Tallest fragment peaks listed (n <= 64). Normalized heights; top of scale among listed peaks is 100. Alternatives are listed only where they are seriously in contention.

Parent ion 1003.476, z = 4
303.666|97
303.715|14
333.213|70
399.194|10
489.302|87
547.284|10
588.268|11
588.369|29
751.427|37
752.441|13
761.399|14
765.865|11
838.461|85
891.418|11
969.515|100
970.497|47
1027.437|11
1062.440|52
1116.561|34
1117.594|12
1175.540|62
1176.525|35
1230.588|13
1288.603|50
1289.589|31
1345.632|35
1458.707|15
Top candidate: AKEAFDDNGNIINQGTVDFLETC[Carbamidomethyl]LDNFMSYVGVVSK
Probability: 90%
Mods: carbamidomethylation on C23
Formula: C175H268N44O60S2
Matched intensity: 71%
Backbone bonds with an ion: 15 of 35
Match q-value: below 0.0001
Precursor neutral mass: 4009.875 Da
Labelled peaks: y3 333.21, NGNI internal 399.19, y5 489.30, b5 547.28, b11^2 588.27, y6 588.37, y7 751.43, b14^2 765.87, y8 838.46, y9 969.52, b10 1062.44, y10 1116.56, b11 1175.54, y11 1230.59, b12 1288.60, y12 1345.63, y13 1458.71

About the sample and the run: In terms of species, the sample is from Streptococcus mutans serotype C. Sample conditions: material: cytoplasmic membrane; medium: Terleckyj defined medium; genotype: wild type. Peptides were generated by digestion with trypsin. Instrument used: Q Exactive HF.